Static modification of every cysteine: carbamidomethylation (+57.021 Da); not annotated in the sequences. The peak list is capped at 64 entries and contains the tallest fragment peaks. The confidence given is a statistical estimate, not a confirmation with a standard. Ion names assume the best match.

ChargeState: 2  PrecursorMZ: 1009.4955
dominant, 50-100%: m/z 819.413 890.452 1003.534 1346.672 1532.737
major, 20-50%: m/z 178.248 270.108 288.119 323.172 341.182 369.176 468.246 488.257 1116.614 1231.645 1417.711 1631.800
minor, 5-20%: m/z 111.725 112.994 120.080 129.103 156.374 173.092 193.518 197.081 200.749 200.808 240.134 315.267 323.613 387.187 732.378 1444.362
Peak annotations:
488.26 → y4
732.38 → y6
819.41 → y7
890.45 → y8
1003.53 → y9
1116.61 → y10
1231.65 → y11
1346.67 → y12
1417.71 → y13
1532.74 → y14
1631.80 → y15
288.12 → b3
387.19 → b4
270.11 → b3-H2O
369.18 → b4-H2O
468.25 → b5-H2O
Match: EGTVVDADDLIASMIQNAR
ID confidence: very high, 99%
Other possibilities: n/a
Molecular formula: C83H140N24O32S
Monoisotopic mass: 2016.9786 Da
Precursor mass error: -1.1 ppm
Share of listed intensity explained: 75%
From protein: Arginine--tRNA ligase (argS, A0A2G8I9R8)
Protein positions: 482-500
Species: Prevotella intermedia
Residues the ladder does not order: E1-T3, M14-I15, Q16-R19

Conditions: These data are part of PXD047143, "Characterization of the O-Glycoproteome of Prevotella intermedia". Taxon: Prevotella intermedia ATCC 25611 = DSM 20706. Sample conditions: strain: ATCC 25611. The enzyme used for digestion was trypsin. Acquired on Orbitrap Fusion Lumos.